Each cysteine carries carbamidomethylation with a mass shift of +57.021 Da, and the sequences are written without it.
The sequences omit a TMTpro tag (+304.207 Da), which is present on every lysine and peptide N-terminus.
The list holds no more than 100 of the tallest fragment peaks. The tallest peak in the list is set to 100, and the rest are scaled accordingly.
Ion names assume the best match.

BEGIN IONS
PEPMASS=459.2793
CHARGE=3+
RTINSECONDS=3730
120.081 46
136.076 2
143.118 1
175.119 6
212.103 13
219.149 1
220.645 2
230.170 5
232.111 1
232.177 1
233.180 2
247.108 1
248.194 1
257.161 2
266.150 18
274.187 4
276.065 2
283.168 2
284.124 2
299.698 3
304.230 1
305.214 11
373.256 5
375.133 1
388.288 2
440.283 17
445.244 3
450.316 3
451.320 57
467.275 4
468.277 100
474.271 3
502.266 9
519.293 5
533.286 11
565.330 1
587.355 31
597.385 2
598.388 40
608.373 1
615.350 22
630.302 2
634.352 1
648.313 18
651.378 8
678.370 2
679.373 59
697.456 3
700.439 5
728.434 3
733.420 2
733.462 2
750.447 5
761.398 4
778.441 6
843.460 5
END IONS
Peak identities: 451.32 [y1 +K]; 598.39 [y2 +F]; 299.70 [y2^2]; 697.46 [y3 +V]; 565.33 [b2 +M[Oxidation]L]; 679.37 [b4 +GG]; 778.44 [b5 +V]; 651.38 [a4]; 750.45 [a5]; 120.08 [F immonium]; 305.21 [whole tag]
Interpretation: M[Oxidation]LGGVFK
Match confidence: good, 95%
Mods: oxidation on M1; Molecular formula: C51[13C]14H108N10[15N]4O15S; Precursor mass error: -2.2 ppm; Share of listed intensity explained: 42%; Bond coverage: 4 of 6; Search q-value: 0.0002; Order not fixed by the main ion series: M1-L2

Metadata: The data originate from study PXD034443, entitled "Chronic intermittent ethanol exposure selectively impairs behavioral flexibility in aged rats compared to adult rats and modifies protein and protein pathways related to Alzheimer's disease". The sample comes from Rattus norvegicus. Conditions of this sample: material: hippocampus; time: young adult (8 weeks old at start); tmt mix: ethanol gavage and water gavage rats; fraction: 17. Peptides were produced with trypsin as the protease. Mass spectrometer: Q Exactive HF.